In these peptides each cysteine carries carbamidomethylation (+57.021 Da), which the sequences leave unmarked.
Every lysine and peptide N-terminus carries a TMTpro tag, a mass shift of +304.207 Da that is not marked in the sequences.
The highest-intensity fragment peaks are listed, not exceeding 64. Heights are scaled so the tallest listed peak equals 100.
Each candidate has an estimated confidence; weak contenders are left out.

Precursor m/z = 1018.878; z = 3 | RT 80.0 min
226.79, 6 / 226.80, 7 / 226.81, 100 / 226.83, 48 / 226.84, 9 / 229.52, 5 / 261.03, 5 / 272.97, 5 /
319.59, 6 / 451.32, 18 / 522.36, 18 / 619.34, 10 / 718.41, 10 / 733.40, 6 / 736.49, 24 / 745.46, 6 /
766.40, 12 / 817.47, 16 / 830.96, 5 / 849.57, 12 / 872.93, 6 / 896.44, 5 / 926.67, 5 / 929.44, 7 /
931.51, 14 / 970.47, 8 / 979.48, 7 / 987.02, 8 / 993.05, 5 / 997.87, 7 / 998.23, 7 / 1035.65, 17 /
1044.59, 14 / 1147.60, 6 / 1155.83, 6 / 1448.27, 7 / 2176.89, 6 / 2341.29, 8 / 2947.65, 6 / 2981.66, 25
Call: GEQVVNIGSQDMNDEVWLTLAK [fairly high, 90%]
Mods: only the fixed ones
Intensity explained: 31%
Bond coverage: 10 of 21
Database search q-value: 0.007
Assigned peaks:
- y4, 736.49
- y2, 522.36
- y1, 451.32
- y6, 1035.65
- b5, 817.47
- b7, 1044.59
- b6, 931.51
- y5, 849.57
- b3, 619.34
- b4, 718.41

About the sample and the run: The protease here was trypsin. Mass spectrometer used: Orbitrap Fusion Lumos.